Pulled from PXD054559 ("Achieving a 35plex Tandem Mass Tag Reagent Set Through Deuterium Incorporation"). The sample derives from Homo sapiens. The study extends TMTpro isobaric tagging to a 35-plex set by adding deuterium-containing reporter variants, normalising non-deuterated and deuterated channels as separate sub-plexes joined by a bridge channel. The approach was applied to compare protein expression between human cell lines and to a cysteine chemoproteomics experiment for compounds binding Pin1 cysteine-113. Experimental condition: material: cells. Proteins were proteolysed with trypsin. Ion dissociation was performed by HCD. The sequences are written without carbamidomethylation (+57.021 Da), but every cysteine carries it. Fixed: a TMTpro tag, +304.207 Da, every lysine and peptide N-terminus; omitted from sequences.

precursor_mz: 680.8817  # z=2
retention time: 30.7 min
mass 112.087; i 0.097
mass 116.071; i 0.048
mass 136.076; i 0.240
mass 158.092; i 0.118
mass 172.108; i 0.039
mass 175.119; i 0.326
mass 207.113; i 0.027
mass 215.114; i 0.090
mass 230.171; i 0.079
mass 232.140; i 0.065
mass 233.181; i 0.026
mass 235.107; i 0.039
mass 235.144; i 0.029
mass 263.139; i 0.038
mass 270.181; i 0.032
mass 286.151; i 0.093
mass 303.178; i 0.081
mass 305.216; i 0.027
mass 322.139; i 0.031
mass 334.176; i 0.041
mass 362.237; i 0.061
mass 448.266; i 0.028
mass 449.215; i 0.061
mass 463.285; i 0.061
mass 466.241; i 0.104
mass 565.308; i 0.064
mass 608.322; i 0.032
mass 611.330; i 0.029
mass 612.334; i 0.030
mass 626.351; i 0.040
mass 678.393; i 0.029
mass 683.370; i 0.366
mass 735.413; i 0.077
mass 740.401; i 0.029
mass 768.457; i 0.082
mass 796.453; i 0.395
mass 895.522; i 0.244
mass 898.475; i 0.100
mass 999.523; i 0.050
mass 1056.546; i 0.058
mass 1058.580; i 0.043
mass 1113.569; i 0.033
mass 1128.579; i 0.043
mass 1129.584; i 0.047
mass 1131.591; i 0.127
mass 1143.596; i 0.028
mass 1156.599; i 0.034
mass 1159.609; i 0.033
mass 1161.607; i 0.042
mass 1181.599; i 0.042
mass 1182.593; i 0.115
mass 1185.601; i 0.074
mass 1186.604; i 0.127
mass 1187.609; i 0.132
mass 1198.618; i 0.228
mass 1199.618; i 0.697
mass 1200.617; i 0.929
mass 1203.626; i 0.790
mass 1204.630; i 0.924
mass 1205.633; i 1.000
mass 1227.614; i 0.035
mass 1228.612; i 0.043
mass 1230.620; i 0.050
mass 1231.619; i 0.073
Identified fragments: b(5)+ = 796.453; b(4)+ = 683.370; y(1)+ = 175.119; b(6)+ = 895.522; immonium Y = 136.076; y(1)-NH3+ = 158.092; y(4)+ = 466.241; y(8)+ = 898.475; immonium R-NH3 = 112.087; y(3)-NH3+ = 286.151; y(2)-NH3+ = 215.114; a(5)+ = 768.457; y(3)+ = 303.178; y(7)+ = 735.413; y(2)+ = 232.140; y(5)+ = 565.308; b(1)+ = 362.237; y(4)-NH3+ = 449.215; b(2)+ = 463.285; y(9)+ = 999.523; b(7)+ = 1058.580; int(YGI) = 334.176; b(3)+ = 626.351; int(GIV) = 270.181; int(TYG) = 322.139; y(6)+ = 678.393; cleaved tag = 305.216
Likeliest peptide: GTYGIVYAGR 0.99
Mods: only the fixed ones
Formula: C56[13C]7H98N14[15N]2O17
Calculated mass: 1359.7471 Da
Precursor error: +1.3 ppm
Backbone bonds with an ion: 9 of 9
Measured neutral mass: 1359.749 Da